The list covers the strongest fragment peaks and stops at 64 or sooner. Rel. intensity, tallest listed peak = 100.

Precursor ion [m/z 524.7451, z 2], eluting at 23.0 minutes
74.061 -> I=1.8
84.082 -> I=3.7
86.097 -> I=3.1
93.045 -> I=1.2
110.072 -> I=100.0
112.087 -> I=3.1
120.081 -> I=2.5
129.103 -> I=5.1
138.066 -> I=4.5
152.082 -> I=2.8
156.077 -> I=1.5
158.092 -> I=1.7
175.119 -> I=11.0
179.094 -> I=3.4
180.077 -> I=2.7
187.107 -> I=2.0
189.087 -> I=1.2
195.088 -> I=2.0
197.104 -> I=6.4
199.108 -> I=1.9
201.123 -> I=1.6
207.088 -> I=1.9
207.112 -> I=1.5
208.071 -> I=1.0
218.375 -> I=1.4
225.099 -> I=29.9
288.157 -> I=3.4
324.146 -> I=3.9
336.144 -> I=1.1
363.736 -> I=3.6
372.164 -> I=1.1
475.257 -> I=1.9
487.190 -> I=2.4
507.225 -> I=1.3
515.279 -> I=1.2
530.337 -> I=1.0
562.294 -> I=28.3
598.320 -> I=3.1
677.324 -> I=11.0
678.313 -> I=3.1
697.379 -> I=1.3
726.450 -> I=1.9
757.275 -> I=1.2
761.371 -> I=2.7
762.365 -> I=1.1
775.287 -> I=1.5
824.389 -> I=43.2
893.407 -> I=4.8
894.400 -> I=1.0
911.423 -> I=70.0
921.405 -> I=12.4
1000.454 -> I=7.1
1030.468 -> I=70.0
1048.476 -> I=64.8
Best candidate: HSFDSSNVR
Estimated confidence: 0.99
Alternatives: n/a
Mods: none
Chemical formula: C43H65N15O16
Calculated mass: 1047.4734 Da
Precursor error: +2.2 ppm
Explained intensity: 71%
Backbone bonds with an ion: 7 of 8
Protein: Ubiquitin carboxyl-terminal hydrolase 54 (USP54, Q70EL1)
Protein positions: 1435-1443
Species: Homo sapiens
Order not fixed by the main ion series: S6-N7
Ions assigned:
74.061 -> I=1.8 unassigned
84.082 -> I=3.7 unassigned
86.097 -> I=3.1 unassigned
93.045 -> I=1.2 unassigned
110.072 -> I=100.0 imm H
112.087 -> I=3.1 imm R-NH3
120.081 -> I=2.5 imm F
129.103 -> I=5.1 unassigned
138.066 -> I=4.5 unassigned
152.082 -> I=2.8 unassigned
156.077 -> I=1.5 unassigned
158.092 -> I=1.7 y1-NH3
175.119 -> I=11.0 y1
179.094 -> I=3.4 unassigned
180.077 -> I=2.7 unassigned
187.107 -> I=2.0 unassigned
189.087 -> I=1.2 unassigned
195.088 -> I=2.0 unassigned
197.104 -> I=6.4 a2
199.108 -> I=1.9 unassigned
201.123 -> I=1.6 unassigned
207.088 -> I=1.9 b2-H2O
207.112 -> I=1.5 unassigned
208.071 -> I=1.0 unassigned
218.375 -> I=1.4 unassigned
225.099 -> I=29.9 b2
288.157 -> I=3.4 unassigned
324.146 -> I=3.9 unassigned
336.144 -> I=1.1 unassigned
363.736 -> I=3.6 unassigned
372.164 -> I=1.1 b3
475.257 -> I=1.9 y4
487.190 -> I=2.4 b4
507.225 -> I=1.3 unassigned
515.279 -> I=1.2 unassigned
530.337 -> I=1.0 unassigned
562.294 -> I=28.3 y5
598.320 -> I=3.1 unassigned
677.324 -> I=11.0 y6
678.313 -> I=3.1 unassigned
697.379 -> I=1.3 unassigned
726.450 -> I=1.9 unassigned
757.275 -> I=1.2 unassigned
761.371 -> I=2.7 unassigned
762.365 -> I=1.1 unassigned
775.287 -> I=1.5 b7
824.389 -> I=43.2 y7
893.407 -> I=4.8 y8-H2O
894.400 -> I=1.0 y8-NH3
911.423 -> I=70.0 y8
921.405 -> I=12.4 unassigned
1000.454 -> I=7.1 unassigned
1030.468 -> I=70.0 unassigned
1048.476 -> I=64.8 p

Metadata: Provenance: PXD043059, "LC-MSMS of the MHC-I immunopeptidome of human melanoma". The sample is from Homo sapiens. Conditions of this sample: extract: MHC class I immunoprecipitated peptides. No protease digestion was performed before the peptides were measured. Acquired on orbitrap.